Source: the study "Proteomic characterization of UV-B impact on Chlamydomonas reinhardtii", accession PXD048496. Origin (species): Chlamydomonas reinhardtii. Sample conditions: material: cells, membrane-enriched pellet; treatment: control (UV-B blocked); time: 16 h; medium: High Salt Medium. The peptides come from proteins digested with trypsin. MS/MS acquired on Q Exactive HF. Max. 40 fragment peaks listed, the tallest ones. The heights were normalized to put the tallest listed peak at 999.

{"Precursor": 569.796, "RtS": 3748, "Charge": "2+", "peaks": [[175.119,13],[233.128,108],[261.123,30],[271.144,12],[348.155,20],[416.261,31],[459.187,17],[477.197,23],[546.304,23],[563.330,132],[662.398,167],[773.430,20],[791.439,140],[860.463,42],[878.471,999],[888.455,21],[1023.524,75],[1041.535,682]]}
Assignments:
175.119,y(1) +R
416.261,y(4) +GLA
563.330,y(5) +F
662.398,y(6) +V
791.439,y(7) +E
878.471,y(8) +S
1041.535,y(9) +Y
261.123,b(2) +PY
348.155,b(3) +S
477.197,b(4) +E
546.304,y(5)-NH3
773.430,y(7)-H2O
860.463,y(8)-H2O
1023.524,y(9)-H2O
459.187,b(4)-H2O
233.128,a(2)
Assignment: PYSEVFGLAR (prob. 99%)
Intensity explained: 99% | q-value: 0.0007 | Protein match: Chlorophyll a-b binding protein CP29 (Lhcb4, Q93WD2) | Taxon: Chlamydomonas reinhardtii | Measured neutral mass: 1137.577 Da